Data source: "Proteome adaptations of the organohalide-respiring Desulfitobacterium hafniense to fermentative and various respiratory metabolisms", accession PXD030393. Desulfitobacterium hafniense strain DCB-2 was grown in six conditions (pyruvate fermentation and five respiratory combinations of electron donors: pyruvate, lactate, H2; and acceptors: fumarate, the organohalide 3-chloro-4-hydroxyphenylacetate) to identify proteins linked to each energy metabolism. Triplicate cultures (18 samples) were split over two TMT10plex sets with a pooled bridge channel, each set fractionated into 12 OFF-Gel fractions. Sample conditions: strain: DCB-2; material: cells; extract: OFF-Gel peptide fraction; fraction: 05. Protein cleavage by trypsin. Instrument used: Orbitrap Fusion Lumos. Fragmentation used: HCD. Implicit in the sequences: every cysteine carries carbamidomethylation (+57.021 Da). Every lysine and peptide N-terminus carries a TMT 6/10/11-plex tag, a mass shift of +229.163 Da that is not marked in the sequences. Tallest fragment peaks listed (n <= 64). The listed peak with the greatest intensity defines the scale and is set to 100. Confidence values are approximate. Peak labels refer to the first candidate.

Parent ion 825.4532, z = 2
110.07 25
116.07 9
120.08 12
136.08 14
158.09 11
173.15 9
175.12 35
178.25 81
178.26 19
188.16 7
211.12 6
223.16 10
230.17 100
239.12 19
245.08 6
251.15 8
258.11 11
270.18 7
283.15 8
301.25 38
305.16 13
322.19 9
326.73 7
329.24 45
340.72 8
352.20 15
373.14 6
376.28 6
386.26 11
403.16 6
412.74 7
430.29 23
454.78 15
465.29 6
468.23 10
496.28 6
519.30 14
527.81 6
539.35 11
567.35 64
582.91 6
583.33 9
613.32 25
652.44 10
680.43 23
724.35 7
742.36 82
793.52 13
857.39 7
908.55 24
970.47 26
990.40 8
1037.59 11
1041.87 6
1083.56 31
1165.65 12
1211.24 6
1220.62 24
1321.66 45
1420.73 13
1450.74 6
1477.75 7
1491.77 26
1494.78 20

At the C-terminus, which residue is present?
Arginine, symbol R.

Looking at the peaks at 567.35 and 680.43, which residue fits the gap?
It works out to 113.08, which fits leucine or isoleucine (L/I) (residue mass 113.08).

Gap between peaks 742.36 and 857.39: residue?
A difference of 115.03 is observed; it matches aspartate (D), residue mass 115.03.

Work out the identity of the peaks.
- imm H, 110.07
- imm F, 120.08
- imm Y, 136.08
- y1-NH3, 158.09
- y1, 175.12
- internal-TH-CO, 211.12
- internal-HI-CO, 223.16
- intact tag, 230.17
- internal-TH, 239.12
- internal-DE, 245.08
- internal-HI, 251.15
- internal-EQ, 258.11
- a1, 301.25
- y2-NH3, 305.16
- y2, 322.19
- b1, 329.24
- internal-THI, 352.20
- internal-DEQ, 373.14
- b2, 430.29
- b6(2+), 454.78
- internal-THIL, 465.29
- y3-NH3, 468.23
- b7(2+), 519.30
- a3, 539.35
- b3, 567.35
- b8(2+), 583.33
- y4, 613.32
- a4, 652.44
- b4, 680.43
- y5-H2O, 724.35
- y5, 742.36
- b5, 793.52
- y6, 857.39
- b6, 908.55
- y7, 970.47
- b7, 1037.59
- y8, 1083.56
- b8, 1165.65
- y9, 1220.62
- y10, 1321.66

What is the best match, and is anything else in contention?
VTHILDEQYFR
P(correct): 99%
Close rivals: nothing close